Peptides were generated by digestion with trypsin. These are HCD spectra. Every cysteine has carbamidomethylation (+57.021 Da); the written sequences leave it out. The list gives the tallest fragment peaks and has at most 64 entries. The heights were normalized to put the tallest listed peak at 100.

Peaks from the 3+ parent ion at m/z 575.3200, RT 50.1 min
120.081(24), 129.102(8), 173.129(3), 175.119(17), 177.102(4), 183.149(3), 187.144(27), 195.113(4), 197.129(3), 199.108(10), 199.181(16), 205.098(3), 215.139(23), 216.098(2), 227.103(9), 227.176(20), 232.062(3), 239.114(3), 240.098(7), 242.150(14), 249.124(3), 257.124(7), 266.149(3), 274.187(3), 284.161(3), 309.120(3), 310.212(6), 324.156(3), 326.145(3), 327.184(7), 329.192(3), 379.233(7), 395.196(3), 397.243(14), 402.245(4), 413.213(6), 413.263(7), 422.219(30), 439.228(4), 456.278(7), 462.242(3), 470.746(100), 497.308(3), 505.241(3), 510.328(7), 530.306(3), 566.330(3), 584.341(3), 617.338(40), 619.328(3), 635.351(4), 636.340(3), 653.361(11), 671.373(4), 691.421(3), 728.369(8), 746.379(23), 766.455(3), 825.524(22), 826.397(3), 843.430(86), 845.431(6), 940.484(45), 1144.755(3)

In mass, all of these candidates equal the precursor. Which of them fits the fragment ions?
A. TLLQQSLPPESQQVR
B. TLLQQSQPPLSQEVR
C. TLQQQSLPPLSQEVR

TLLQQSLPPESQQVR, option A. Matched b and y ion counts: 14 for A, 7 for B and 4 for C.

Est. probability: 90%
Fragment ions: 175.119 = y1; 187.144 = a2; 195.113 = internal PP; 197.129 = b2-H2O; 199.108 = internal PE-CO; 199.181 = internal LL-CO; 215.139 = b2; 216.098 = internal QS; 227.103 = internal PE; 227.176 = internal LL; 242.150 = internal LQ; 257.124 = internal QQ; 274.187 = y2; 310.212 = b3-H2O; 324.156 = internal PPE; 402.245 = y3; 413.213 = y7-H2O²⁺; 422.219 = y7²⁺; 456.278 = b4; 470.746 = y8²⁺; 530.306 = y4; 566.330 = b5-H2O; 584.341 = b5; 617.338 = y5; 653.361 = b6-H2O; 671.373 = b6; 728.369 = y6-H2O; 746.379 = y6; 826.397 = y7-NH3; 843.430 = y7; 940.484 = y8